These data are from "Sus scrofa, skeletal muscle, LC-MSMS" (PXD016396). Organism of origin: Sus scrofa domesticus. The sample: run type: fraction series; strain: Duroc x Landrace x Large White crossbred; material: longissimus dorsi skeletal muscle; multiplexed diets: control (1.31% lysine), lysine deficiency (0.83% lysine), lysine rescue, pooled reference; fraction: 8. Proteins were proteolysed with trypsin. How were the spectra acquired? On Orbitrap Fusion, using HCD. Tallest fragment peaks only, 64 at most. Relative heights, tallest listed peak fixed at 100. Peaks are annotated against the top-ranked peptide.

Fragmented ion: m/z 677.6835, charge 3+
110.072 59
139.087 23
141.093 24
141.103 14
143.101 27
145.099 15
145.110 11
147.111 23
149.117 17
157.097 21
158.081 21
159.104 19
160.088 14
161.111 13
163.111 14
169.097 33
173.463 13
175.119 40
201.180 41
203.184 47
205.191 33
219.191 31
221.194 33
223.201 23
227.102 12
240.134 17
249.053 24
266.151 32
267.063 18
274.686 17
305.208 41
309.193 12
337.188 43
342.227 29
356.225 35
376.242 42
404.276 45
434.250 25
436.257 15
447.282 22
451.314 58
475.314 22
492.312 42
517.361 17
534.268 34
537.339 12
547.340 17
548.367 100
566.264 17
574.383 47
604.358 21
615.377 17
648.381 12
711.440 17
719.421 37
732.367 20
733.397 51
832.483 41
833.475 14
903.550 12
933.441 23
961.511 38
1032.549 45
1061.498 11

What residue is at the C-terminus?
Arginine, R.

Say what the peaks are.
175.119	y1+ +R
534.268	y4+ +PFD
732.367	y6+ +PT
933.441	y9+ +GGS
1061.498	y10+ +Q
404.276	b1+ +(itraq8)-V
517.361	b2+ +L
574.383	b3+ +G
711.440	b4+ +H
356.225	b4++
110.072	imm(H)

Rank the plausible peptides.
(itraq8)-VLGHMQQGGSPTPFDR
Probability correct: 0.99

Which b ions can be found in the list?
b1, b2, b3 and b4.

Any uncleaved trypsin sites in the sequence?
Missed sites: 0.

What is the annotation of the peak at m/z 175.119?
The annotation at m/z 175.119 is y1+, which stands for the last residue (R), charge 1+.